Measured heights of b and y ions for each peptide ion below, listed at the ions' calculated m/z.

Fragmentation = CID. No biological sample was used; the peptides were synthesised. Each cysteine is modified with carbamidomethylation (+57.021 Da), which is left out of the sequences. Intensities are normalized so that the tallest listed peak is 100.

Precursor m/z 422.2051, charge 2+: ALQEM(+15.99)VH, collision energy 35
156.077=3 y1
185.128=34 b2
255.145=6 y2
313.187=11 b3
330.145=87 y5++
386.687=20 y6++
402.181=8 y3
442.230=3 b4
531.223=36 y4
589.265=3 b5
659.282=100 y5
688.333=3 b6

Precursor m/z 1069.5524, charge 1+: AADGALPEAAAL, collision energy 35
499.251=6 b6
571.309=94 y6
596.304=2 b7
684.393=13 y7
725.346=10 b8
755.430=2 y8
796.384=32 b9
812.451=3 y9
867.421=74 b10
927.478=4 y10
938.458=100 b11

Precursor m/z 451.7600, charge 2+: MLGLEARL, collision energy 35
132.102=1 y1
245.132=30 b2
288.203=2 y2
302.153=8 b3
359.240=12 y3
386.240=17 y7++
415.237=9 b4
488.283=27 y4
544.280=4 b5
601.367=6 y5
658.388=100 y6
771.472=12 y7

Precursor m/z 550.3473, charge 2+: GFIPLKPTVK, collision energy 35
205.097=7 b2
246.181=2 y2
286.692=1 y5++
318.181=7 b3
391.760=83 y7++
415.234=1 b4
444.282=8 y4
448.302=17 y8++
477.295=1 b9++
521.837=8 y9++
528.318=4 b5
572.377=7 y5
685.461=6 y6
782.513=100 y7
854.513=2 b8
895.598=2 y8
953.582=5 b9

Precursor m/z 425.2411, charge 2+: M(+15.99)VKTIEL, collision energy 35
132.102=20 y1
247.111=4 b2
261.145=6 y2
351.723=2 y6++
359.694=51 b6++
374.229=1 y3
375.206=2 b3
475.276=2 y4
476.254=1 b4
589.338=25 b5
603.371=13 y5
702.440=5 y6
718.380=100 b6

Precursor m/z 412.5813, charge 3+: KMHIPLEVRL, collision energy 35
255.646=2 b4++
304.173=5 b5++
360.715=12 b6++
363.729=100 y6++
387.271=7 y3
397.202=11 b3
420.271=3 y7++
425.236=4 b7++
474.770=2 b8++
510.286=24 b4
516.314=16 y4
554.321=3 y9++
629.398=5 y5
726.451=11 y6

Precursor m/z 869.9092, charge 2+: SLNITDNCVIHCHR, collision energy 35
312.178=6 y2
315.166=6 b3
428.250=6 b4
472.209=36 y3
529.298=6 b5
548.250=12 y8++
605.764=6 y9++
609.267=100 y4
634.309=3 b11++
644.325=9 b6
656.288=21 y10++
712.830=12 y11++
714.324=3 b12++
722.352=58 y5
758.368=9 b7
769.851=42 y12++
821.420=42 y6
826.393=15 y13++
918.399=3 b8
981.451=18 y7
1017.467=6 b9
1095.494=79 y8
1130.551=15 b10
1210.520=24 y9
1267.610=39 b11
1311.568=33 y10
1424.652=6 y11
1427.641=12 b12
1564.699=24 b13

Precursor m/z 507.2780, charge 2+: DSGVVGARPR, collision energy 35
175.119=1 y1
260.088=3 b3
272.172=5 y2
278.669=2 y5++
328.204=5 y6++
359.156=4 b4
377.738=2 y7++
406.248=5 y8++
428.273=2 y3
449.764=100 y9++
458.225=1 b5
499.310=16 y4
556.331=8 y5
655.400=7 y6
742.384=4 b8

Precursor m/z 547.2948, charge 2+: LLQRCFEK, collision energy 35
227.175=6 b2
276.155=6 y2
355.234=2 b3
409.721=2 b6++
423.224=6 y3
434.211=29 y6++
474.242=5 b7++
490.753=51 y7++
511.335=11 b4
583.254=8 y4
671.366=9 b5
739.356=22 y5
818.434=34 b6
867.414=41 y6
947.477=100 b7
980.498=4 y7

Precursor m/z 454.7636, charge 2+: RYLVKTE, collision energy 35
148.060=7 y1
249.108=31 y2
377.203=8 y3
381.237=40 b6++
433.256=9 b3
476.271=2 y4
532.324=27 b4
660.419=100 b5
752.419=1 y6
761.467=2 b6

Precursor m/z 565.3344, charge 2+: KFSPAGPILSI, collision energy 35
219.134=35 y2
276.171=6 b2
332.218=14 y3
363.203=30 b3
399.729=3 b8++
456.271=16 b9++
460.255=3 b4
499.787=58 b10++
531.293=19 b5
542.355=21 y5
588.314=12 b6
599.376=17 y6
670.413=5 y7
685.367=1 b7
767.466=47 y8
798.451=51 b8
854.498=8 y9
911.535=100 b9
998.567=21 b10